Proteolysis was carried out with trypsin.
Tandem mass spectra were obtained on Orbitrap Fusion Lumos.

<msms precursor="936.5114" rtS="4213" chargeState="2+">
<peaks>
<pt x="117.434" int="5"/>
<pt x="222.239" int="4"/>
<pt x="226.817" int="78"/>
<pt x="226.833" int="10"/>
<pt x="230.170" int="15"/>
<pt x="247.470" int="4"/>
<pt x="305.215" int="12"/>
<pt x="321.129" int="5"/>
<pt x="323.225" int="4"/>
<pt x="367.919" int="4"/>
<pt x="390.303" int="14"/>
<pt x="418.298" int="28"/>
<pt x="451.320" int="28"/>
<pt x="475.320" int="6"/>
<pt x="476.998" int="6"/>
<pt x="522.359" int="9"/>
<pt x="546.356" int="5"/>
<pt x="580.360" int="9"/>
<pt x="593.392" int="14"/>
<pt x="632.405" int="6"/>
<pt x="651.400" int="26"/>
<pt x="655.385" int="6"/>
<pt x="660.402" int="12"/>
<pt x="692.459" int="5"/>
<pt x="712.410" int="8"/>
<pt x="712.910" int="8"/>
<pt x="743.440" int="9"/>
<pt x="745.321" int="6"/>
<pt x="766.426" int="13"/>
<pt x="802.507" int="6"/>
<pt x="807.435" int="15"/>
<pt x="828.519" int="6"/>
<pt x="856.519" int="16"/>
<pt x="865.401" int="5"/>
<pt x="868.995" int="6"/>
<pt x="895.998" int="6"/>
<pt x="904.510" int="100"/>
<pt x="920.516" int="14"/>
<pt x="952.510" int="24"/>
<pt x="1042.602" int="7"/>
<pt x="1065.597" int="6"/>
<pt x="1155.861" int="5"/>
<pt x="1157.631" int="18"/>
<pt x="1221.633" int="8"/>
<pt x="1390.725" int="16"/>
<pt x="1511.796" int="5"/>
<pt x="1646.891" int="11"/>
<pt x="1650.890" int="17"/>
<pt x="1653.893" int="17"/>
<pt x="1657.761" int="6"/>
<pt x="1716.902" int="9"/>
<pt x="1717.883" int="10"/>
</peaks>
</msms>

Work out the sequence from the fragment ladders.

Precursor (2+) at m/z 936.5114: neutral mass 1871.008 Da.

y ladder, read from the C-terminal end, beginning with water plus a proton (19.018):
y1 451.320: +432.302 = K(+304.21)
y2 580.360: +129.040 = E
y3 651.400: +71.040 = A
y4 766.426: +115.026 = D
y5 952.510: +186.084 = W
y6 1065.597: +113.087 = L/I
Gap between the last y ion and the whole peptide (MH+): 806.42 = residues not identified by this step

Reading the b ions from the N-terminus, with a proton (1.007) as the start:
b1 418.298: +417.291 = L/I with the terminal +304.21
b2 475.320: +57.022 = G
b3 546.356: +71.036 = A
b4 660.402: +114.046 = N
b5 807.435: +147.033 = M(+15.99)
b6 920.516: +113.081 = L/I
b8 1221.633: +301.117 = a gap that could be D + W
Between the last b ion and the whole peptide (MH+ - H2O): 632.37 = residues not identified by this step

For the matched peptide, (+304.21)-IGANM(+15.99)IWDAEK(+304.21), the calculated mass is 1871.011 Da. Telling L from I takes more than these masses.

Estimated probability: 0.99
Fragment ions: {"904.510": "parent-CH4SO++", "418.298": "b(1)", "451.320": "y(1)", "651.400": "y(3)", "952.510": "y(5)", "1157.631": "b(8)-CH4SO", "1390.725": "y(10)-CH4SO", "856.519": "b(6)-CH4SO", "807.435": "b(5)", "920.516": "b(6)", "390.303": "a(1)", "766.426": "y(4)", "305.215": "tag ion", "660.402": "b(4)", "743.440": "b(5)-CH4SO", "580.360": "y(2)", "1221.633": "b(8)", "1042.602": "b(7)-CH4SO", "1065.597": "y(6)", "632.405": "a(4)", "475.320": "b(2)", "546.356": "b(3)"}